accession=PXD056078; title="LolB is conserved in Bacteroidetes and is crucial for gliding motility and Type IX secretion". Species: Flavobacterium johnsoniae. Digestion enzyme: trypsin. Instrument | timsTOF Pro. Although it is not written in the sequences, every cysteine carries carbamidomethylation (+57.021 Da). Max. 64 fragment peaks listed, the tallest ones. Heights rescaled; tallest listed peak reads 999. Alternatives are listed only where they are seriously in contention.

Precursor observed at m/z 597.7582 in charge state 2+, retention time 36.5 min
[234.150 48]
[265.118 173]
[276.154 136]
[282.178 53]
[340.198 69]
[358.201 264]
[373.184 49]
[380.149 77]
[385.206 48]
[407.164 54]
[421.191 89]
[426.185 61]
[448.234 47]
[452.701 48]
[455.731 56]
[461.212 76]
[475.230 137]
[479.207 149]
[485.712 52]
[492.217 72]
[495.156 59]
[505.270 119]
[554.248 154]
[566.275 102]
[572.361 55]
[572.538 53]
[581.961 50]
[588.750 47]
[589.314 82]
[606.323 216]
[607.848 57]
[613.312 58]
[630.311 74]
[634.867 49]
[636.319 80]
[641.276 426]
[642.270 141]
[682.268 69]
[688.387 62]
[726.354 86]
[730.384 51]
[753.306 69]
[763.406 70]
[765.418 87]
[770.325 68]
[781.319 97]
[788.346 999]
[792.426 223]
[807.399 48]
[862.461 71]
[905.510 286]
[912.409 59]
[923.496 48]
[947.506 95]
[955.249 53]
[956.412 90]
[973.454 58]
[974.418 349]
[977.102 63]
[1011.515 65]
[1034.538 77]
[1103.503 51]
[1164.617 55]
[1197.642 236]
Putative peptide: GYWFSYDEK (99%)
Mods: none; Chemical formula: C58H71N11O17; Error: -0.9 ppm; Intensity explained: 35%; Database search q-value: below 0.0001; Precursor neutral mass: 1193.502 Da
Peak annotations: 276.154 -> y2, 407.164 -> b3, 479.207 -> y7-NH3 2+, 554.248 -> b4, 588.750 -> precursor-H2O 2+, 641.276 -> b5, 770.325 -> y6-H2O, 788.346 -> y6, 956.412 -> y7-H2O, 974.418 -> y7